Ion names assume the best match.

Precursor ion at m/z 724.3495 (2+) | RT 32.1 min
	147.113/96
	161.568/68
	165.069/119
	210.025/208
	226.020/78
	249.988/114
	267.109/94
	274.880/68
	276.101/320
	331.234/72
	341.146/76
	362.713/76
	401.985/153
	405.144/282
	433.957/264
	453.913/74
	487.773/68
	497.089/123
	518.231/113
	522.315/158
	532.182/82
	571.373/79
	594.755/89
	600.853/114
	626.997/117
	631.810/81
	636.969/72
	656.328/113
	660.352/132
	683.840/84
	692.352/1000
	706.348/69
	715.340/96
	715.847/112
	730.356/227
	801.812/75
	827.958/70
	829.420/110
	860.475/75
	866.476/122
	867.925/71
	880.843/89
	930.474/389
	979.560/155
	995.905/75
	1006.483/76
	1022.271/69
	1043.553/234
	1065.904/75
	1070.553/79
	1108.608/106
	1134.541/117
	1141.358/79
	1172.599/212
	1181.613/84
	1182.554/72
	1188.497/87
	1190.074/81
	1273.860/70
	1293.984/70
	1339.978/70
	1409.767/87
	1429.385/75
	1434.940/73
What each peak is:
m/z 147.113: y1
m/z 276.101: b2
m/z 331.234: y3
m/z 341.146: b3-CH4SO
m/z 405.144: b3
m/z 518.231: b4
m/z 594.755: b10^2+
m/z 692.352: precursor-CH4SO^2+
m/z 715.340: precursor-H2O^2+
m/z 715.847: precursor-H2O^2+ iso1
m/z 730.356: y6
m/z 829.420: y7
m/z 866.476: y8-CH4SO
m/z 930.474: y8
m/z 979.560: y9-CH4SO
m/z 1043.553: y9
m/z 1172.599: y10
m/z 1188.497: b10
Candidate sequences:
1. M(+15.99)QEITVHM(+15.99)DALK (very strong, 99%)
Chemical formula: C60H102N16O21S2 | Calculated monoisotopic mass: 1446.6847 Da | Backbone bonds with an ion: 8 of 11 | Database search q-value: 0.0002 | Source protein: Inner membrane protein, 60 kDa (cbdbA1015, A0A916KMP0) | Species: Dehalococcoides mccartyi | Residues the ladder does not order: M1-Q2, H7-D9

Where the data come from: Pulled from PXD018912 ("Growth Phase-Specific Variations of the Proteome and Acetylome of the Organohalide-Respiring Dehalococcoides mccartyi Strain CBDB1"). The sample derives from Dehalococcoides mccartyi CBDB1. Sample details: strain: CBDB1; material: cells; medium: carbonate-buffered synthetic medium with acetate, hydrogen and 1,2,3-trichlorobenzene. The proteins were cleaved with trypsin.